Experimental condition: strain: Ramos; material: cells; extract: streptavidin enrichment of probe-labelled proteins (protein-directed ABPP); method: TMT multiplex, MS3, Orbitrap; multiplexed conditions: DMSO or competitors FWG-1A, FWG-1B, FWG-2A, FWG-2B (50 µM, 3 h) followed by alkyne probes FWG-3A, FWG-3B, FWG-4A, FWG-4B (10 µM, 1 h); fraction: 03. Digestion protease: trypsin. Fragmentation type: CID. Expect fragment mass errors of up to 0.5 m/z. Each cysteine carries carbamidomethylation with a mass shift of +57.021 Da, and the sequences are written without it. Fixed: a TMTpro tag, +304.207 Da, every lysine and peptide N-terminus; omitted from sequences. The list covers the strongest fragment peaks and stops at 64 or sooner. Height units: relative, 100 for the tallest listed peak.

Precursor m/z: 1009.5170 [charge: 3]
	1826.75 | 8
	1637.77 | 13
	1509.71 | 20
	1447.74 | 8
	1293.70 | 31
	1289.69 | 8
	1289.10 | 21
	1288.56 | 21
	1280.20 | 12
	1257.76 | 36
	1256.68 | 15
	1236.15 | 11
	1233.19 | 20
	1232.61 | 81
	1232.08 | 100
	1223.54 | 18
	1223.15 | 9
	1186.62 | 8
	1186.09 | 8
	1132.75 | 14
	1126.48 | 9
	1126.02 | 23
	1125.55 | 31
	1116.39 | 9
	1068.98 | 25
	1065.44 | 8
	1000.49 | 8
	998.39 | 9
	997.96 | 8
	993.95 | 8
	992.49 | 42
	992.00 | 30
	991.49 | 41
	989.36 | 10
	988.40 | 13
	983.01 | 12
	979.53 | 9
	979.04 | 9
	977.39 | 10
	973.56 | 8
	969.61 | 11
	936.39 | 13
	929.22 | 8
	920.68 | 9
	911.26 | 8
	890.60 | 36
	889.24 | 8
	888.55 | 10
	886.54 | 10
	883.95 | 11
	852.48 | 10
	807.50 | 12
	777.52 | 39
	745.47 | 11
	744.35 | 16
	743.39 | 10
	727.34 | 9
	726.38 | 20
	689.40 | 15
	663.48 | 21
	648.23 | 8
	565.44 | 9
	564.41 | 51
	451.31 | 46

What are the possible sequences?
DSTQAEEDLSEQEQNQLNVLK (high)

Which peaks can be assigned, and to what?
mz,ion
451.31,y1
564.41,y2
663.48,y3
777.52,y4
890.60,y5
1132.75,y7
807.50,b5
936.39,b6
1065.44,b7
1293.70,b9
1509.71,b11
1637.77,b12
883.95,b13²⁺
1068.98,b16²⁺
1125.55,b17²⁺
1232.08,b19²⁺
1288.56,b20²⁺
1223.15,b19-H2O²⁺
565.44,y2+i

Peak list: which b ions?
b5, b6, b7, b9, b11, b12, b13, b16, b17, b19 and b20.

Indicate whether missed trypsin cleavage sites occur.
No site was missed.

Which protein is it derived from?
Nitric oxide-associated protein 1 (NOA1, Q8NC60), residues 410 to 430.

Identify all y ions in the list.
y1, y2, y3, y4, y5 and y7.